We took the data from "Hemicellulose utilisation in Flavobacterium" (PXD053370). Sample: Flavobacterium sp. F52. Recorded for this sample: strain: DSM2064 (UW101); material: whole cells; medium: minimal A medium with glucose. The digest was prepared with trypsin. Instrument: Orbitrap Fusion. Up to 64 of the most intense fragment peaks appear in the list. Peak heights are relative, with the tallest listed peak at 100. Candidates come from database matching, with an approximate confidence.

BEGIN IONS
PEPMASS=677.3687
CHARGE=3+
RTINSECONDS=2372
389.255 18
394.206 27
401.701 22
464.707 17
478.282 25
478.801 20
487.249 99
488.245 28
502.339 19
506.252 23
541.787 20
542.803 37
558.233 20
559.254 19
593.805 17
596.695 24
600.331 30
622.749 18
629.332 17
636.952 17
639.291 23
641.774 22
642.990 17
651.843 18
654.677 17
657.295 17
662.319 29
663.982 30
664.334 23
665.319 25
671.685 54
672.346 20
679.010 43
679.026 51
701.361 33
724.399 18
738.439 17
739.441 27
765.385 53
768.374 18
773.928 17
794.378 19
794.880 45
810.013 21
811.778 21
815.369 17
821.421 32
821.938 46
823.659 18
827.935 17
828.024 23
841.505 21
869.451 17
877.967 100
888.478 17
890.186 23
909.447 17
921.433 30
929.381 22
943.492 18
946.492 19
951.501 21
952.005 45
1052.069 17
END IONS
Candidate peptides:
#1 KFILEEWENLKIPNEK (confidence 99%)
Error: -2.0 ppm
Explained intensity: 32%
Cleavages seen: 10 of 15
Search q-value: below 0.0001
Order not fixed by the main ion series: F2-I3, E5-W7, P13-N14, E15-K16
Peak identities: 877.967 -> b14^2 | 487.249 -> y4 | 671.685 -> precursor-NH3^3 | 952.005 -> y15^2 13C | 542.803 -> y9^2 | 821.421 -> y13^2 | 600.331 -> y5 | 478.282 -> y8^2 | 841.505 -> y7 | 951.501 -> y15^2 | 502.339 -> b4 | 946.492 -> b7 | 389.255 -> b3 | 651.843 -> b10^2 | 869.451 -> b14-NH3^2